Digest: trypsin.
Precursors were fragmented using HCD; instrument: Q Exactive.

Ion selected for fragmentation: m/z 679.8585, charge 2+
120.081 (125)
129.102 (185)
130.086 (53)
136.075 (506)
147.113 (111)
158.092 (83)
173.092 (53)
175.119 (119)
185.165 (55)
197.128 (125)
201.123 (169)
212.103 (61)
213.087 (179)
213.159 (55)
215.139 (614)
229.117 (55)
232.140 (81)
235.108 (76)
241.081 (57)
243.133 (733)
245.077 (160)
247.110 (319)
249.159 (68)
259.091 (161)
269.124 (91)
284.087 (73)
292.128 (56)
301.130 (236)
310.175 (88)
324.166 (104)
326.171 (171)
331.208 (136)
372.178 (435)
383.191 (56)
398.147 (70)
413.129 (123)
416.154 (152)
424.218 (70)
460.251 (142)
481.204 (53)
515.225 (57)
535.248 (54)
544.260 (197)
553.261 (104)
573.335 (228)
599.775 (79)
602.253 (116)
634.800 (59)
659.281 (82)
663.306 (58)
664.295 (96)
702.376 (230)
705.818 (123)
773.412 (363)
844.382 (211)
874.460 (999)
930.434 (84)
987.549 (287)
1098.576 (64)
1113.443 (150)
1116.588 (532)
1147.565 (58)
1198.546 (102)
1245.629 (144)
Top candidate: IEEITAEIEVGR (99%)
PTMs: none
Theoretical neutral mass: 1357.7089 Da
Precursor mass error: -4.8 ppm
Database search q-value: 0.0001
Measured neutral mass: 1357.702 Da
Fragment matches: 874.460 [y(8)]; 243.133 [b(2)]; 215.139 [a(2)]; 1116.588 [y(10)]; 372.178 [b(3)]; 773.412 [y(7)]; 987.549 [y(9)]; 702.376 [y(6)]; 573.335 [y(5)]; 201.123 [internal EV-CO]; 259.091 [internal EE]; 1245.629 [y(11)]; 460.251 [y(4)]; 331.208 [y(3)]; 175.119 [y(1)]; 158.092 [y(1)-NH3]; 232.140 [y(2)]; 1098.576 [y(10)-H2O]; 241.081 [internal EE-H2O]; 229.117 [internal EV]; 173.092 [internal TA]